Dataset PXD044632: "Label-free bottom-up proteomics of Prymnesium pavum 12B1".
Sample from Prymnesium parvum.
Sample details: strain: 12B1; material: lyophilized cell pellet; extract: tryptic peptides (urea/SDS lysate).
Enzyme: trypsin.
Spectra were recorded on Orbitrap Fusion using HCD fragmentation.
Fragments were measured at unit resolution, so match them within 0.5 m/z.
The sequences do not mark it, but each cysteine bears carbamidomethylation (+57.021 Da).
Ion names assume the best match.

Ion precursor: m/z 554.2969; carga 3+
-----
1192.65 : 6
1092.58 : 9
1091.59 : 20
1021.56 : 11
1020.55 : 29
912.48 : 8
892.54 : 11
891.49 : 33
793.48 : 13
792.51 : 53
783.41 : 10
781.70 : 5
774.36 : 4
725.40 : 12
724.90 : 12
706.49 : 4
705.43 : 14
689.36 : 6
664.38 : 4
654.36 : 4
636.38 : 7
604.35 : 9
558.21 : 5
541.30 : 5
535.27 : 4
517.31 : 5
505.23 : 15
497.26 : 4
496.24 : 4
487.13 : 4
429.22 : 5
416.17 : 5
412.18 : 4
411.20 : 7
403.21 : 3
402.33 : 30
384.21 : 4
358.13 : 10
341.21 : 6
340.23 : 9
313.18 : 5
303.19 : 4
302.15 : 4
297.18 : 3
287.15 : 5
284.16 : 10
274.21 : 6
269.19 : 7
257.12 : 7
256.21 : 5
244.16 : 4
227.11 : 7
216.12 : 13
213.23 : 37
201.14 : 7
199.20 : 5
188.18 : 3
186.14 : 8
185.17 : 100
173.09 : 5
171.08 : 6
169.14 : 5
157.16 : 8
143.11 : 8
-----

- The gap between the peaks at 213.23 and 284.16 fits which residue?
  That is a gap of 70.93, so it matches alanine (A) (residue mass 71.04).

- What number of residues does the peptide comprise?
  Residues: 16.

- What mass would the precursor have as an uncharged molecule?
  Result 1659.869 Da; calc: (m/z − 1.00728) × 3.

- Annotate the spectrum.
  185.17: a2; 213.23: b2; 256.21: a3; 284.16: b3; 402.33: y3; 403.21: y3 13C; 517.31: y4; 604.35: y5; 689.36: y13^2+; 705.43: y6; 706.49: y6 13C; 724.90: y14^2+; 774.36: y7-18; 792.51: y7; 793.48: y7 13C; 891.49: y8; 892.54: y8 13C; 1020.55: y9; 1021.56: y9 13C; 1091.59: y10; 1092.58: y10 13C; 1192.65: y11

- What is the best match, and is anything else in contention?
  1) VLAANTAEVSTSDVRK | 0.99